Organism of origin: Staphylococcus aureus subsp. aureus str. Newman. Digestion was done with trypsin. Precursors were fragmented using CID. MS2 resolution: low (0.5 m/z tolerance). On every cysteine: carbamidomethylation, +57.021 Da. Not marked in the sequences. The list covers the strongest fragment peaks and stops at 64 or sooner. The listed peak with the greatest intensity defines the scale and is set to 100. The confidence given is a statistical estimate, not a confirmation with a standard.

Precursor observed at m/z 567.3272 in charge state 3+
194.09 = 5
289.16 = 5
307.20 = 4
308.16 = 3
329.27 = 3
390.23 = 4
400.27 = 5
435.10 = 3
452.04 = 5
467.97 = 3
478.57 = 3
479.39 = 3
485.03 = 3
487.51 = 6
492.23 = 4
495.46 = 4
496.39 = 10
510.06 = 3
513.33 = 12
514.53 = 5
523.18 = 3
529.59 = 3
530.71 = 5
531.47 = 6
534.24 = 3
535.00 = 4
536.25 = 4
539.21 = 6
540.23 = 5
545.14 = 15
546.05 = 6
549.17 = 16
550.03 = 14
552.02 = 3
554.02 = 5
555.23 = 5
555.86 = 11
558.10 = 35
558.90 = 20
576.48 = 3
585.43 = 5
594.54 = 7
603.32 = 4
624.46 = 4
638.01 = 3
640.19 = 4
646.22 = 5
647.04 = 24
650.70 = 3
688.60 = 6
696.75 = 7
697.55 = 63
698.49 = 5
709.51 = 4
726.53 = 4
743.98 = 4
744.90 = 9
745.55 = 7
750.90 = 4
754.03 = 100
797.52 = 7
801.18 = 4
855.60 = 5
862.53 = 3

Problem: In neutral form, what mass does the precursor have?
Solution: The m/z less the proton mass (1.00728), all multiplied by 3, is 1698.960 Da.

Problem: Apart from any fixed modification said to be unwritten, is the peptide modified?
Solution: Affirmative: a heavy SILAC label on K2, a heavy SILAC label on K8 and a heavy SILAC label on K16.

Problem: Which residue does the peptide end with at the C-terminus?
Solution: Lysine (K)

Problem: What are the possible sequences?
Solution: GK[+8.0142]LTSVDK[+8.0142]ENVLASSK[+8.0142] - very strong, 99%

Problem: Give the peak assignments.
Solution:
b2: 194.09
b3: 307.20
y3: 329.27
y4: 400.27
y9^2+ or y5-NH3: 496.39
y5: 513.33
b10^2+ or y10-H2O^2+: 545.14
y12^2+: 647.04
y13^2+: 697.55
y7: 726.53
y14-H2O^2+: 744.90
y14^2+: 754.03
y8: 855.60

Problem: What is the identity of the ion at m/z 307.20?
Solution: Assignment for m/z 307.20: b3, i.e. the first 3 residues (GKL), charge 1+.

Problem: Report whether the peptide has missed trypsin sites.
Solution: Missed sites: 0.